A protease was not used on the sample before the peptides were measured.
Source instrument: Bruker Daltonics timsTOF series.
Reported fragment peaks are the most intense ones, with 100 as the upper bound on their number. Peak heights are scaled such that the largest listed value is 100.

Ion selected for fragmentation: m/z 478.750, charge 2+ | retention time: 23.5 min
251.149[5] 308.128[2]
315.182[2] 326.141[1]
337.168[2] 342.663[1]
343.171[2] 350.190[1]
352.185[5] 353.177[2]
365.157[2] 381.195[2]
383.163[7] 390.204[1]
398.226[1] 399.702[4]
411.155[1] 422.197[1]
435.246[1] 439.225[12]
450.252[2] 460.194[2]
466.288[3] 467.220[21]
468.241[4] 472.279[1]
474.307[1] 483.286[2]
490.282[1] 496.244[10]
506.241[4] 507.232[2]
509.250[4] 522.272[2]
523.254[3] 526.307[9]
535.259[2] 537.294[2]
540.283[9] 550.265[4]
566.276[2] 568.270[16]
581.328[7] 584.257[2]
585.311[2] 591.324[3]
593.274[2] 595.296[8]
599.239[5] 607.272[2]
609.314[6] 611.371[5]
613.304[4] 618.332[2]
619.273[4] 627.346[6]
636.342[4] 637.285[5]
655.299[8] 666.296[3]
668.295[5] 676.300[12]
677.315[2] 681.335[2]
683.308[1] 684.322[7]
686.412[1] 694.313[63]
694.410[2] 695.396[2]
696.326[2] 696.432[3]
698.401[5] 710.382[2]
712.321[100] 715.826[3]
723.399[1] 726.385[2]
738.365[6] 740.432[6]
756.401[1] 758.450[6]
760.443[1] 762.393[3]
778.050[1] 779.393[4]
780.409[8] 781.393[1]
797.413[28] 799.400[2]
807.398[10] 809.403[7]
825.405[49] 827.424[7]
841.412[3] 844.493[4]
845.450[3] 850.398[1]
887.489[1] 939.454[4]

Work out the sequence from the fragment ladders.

The precursor at m/z 478.750 with charge 2+ has a neutral mass of 955.485 Da.

y ladder from the C-terminus, baseline water + proton = 19.018:
y? 490.282: +471.264 = an unread stretch
y? 627.346: +137.064 = H
y? 740.432: +113.086 = L/I
Remaining mass between the last y ion and MH+: 216.06 = a gap that may be D + T, or E + S (this step gives no order)

Reading the b ions from the N-terminus, with a proton (1.007) as the start:
b? 467.220: +466.213 = an unread stretch
b? 568.270: +101.050 = T
b? 655.299: +87.029 = S
b? 712.321: +57.022 = G
b? 825.405: +113.084 = L/I
From the last b ion up to MH+ less water: 113.08 = L/I

The steps fix [gap 216.06]LHTSGLL, where a mass stands for residues that they leave open. Leu and Ile weigh the same, so both are written L.

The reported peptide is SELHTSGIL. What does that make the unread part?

SE accounts for the 216.06 gap (calc. 216.075).
The whole peptide comes to 955.497 Da, against 955.485 measured.

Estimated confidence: 99%
Fragment matches: 490.28 (y5); 627.35 (y6); 740.43 (y7); 435.25 (y8^2); 467.22 (b4); 568.27 (b5); 655.30 (b6); 712.32 (b7); 825.41 (b8); 472.28 (y5-18); 550.27 (b5-18); 637.29 (b6-18); 694.31 (b7-18); 807.40 (b8-18); 439.23 (a4); 684.32 (a7); 797.41 (a8); 251.15 (internal-LH); 308.13 (internal-HTS-18); 326.14 (internal-HTS); 383.16 (internal-HTSG)